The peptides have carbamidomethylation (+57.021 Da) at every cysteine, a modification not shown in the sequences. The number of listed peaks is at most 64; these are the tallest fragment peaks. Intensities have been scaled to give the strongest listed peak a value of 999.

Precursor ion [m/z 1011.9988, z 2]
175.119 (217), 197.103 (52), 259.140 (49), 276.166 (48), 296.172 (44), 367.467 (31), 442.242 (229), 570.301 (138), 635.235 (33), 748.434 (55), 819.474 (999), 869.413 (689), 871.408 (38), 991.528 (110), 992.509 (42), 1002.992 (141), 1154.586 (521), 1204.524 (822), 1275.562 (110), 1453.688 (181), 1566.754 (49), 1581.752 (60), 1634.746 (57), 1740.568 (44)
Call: GRVEQPSDYGDAPYVITR
Certainty: 0.99
Chemical formula: C88H135N25O30 | Calculated monoisotopic mass: 2021.9807 Da | Precursor mass error: +1.2 ppm | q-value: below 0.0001 | Protein match: Palmitoyl-protein thioesterase ABHD10, mitochondrial (Pden_0956, A1B0M3) | Residues: 149-166 | Species: Paracoccus denitrificans | Order not fixed by the main ion series: G1-E4, P6-D8, G10-D11, P13-V15
Fragment assignments: 175.119 y1, 197.103 b2-NH3, 259.140 y2-NH3, 276.166 y2, 296.172 b3-NH3, 442.242 b4, 570.301 b5, 635.235 int. PSDYGD, 748.434 y6, 819.474 y7, 869.413 b8, 991.528 y9, 1002.992 p-H2O++, 1154.586 y10, 1204.524 b11, 1275.562 b12, 1453.688 y13, 1581.752 y14, 1634.746 b15

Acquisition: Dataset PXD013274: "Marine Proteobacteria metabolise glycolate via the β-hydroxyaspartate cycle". Organism: Paracoccus denitrificans PD1222. Recorded for this sample: strain: PD1222; material: cells; time: mid-exponential phase; extract: SDS lysate, tryptic peptides (SP3). The protease here was trypsin. Acquisition was done on Q Exactive.